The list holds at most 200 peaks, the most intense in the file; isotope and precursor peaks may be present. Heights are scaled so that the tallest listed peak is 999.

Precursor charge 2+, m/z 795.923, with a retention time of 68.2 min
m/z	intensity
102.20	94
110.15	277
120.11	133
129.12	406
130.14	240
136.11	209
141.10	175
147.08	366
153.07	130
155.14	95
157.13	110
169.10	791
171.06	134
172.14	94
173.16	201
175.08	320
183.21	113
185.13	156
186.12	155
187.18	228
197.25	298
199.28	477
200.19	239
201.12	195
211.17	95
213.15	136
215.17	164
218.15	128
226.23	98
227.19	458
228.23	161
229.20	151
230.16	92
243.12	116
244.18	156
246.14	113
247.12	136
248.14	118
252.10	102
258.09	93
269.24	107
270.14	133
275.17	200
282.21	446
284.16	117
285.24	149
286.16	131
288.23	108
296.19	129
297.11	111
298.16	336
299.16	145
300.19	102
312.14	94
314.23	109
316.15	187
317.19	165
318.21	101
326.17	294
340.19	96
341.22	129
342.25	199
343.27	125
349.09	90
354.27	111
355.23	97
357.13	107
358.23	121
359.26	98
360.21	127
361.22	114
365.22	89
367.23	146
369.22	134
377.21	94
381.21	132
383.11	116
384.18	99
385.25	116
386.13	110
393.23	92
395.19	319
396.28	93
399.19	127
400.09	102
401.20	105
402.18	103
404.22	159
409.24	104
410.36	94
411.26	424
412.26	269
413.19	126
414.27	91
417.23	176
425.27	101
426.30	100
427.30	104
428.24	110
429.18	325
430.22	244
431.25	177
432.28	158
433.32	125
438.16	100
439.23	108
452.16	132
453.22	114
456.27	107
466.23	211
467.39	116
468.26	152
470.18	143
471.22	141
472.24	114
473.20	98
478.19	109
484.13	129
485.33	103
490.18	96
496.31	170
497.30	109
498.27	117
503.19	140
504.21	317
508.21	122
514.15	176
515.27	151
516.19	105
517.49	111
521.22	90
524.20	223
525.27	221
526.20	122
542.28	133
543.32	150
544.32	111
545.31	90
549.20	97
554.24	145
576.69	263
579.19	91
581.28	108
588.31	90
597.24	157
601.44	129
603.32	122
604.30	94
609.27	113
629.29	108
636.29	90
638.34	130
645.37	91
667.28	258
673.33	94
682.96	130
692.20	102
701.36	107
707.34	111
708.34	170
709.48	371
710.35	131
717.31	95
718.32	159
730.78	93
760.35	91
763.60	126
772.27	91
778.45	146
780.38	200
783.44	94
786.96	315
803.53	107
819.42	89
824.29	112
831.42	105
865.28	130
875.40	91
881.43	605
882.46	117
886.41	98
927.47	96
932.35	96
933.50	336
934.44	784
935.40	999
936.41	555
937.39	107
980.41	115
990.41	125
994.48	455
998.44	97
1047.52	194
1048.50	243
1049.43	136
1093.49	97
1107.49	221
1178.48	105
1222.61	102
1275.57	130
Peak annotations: y1 +K 147.08, y2 +V 246.14, y3 +N 360.21, y4 +G 417.23, y5 +S 504.21, y6 +Y 667.28, y7 +L 780.38, y8 +T 881.43, y9 +I 994.48, y10 +L 1107.49, y11 +A 1178.48, y12 +P 1275.57, b3 +EGE 316.15, b5 +PA 484.13, b6 +L 597.24, y1-H2O 129.12, b2-H2O 169.10, b3-H2O 298.16, b4-H2O 395.19, b5-H2O 466.23, b6-H2O 579.19, p-H2O^2 786.96, immonium Y 136.11, b4-H2O+i 396.28, y8+i 882.46
Top hit: EGEPALITLYSGNVK (almost certain)
PTMs: none | Chemical formula: C71H115N17O24 | Observed mass: 1589.831 Da | Order taken from the database: E1-E3

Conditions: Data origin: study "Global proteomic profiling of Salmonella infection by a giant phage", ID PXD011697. Source species: Salmonella phage SPN3US. The sample: material: cells; medium: M9CA medium with glucose. Proteins were digested with trypsin. The data come from Orbitrap Fusion Lumos. The fragment scans are low resolution (about ±0.5 m/z).